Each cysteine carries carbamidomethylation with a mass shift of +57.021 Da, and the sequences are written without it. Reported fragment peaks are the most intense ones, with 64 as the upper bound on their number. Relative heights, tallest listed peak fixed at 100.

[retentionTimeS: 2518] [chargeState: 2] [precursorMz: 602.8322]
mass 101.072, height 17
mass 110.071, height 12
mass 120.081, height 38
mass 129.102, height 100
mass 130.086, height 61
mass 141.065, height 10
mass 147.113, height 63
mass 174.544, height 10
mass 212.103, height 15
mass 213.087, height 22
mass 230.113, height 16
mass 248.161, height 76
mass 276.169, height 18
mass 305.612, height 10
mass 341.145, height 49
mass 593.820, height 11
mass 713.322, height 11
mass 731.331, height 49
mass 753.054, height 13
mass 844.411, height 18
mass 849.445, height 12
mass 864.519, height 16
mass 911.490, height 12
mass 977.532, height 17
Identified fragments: 147.113 y(1) +K | 248.161 y(2) +T | 864.519 y(7) | 213.087 b(2) +(+26)-EG | 341.145 b(3) +Q | 731.331 b(6) +FKD | 129.102 y(1)-H2O | 130.086 y(1)-NH3 | 713.322 b(6)-H2O | 276.169 internal FK | 101.072 imm Q | 120.081 imm F
Top hit: (+26)-EGQFKDIITK
ID confidence: good, 90%
Calculated monoisotopic mass: 1203.6499 Da
Mass error: -0.1 ppm
Bonds covered: 5 of 9
Neutral mass: 1203.650 Da
Stretches of unproven order: E1-G2, F4-D6

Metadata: The sample was taken from Homo sapiens. The sample: run type: fraction series; material: kidney cortex biopsy, pooled; fraction: gel slice 05. Enzyme used for proteolysis: trypsin. The mass spectrometer used for acquisition was Q Exactive HF.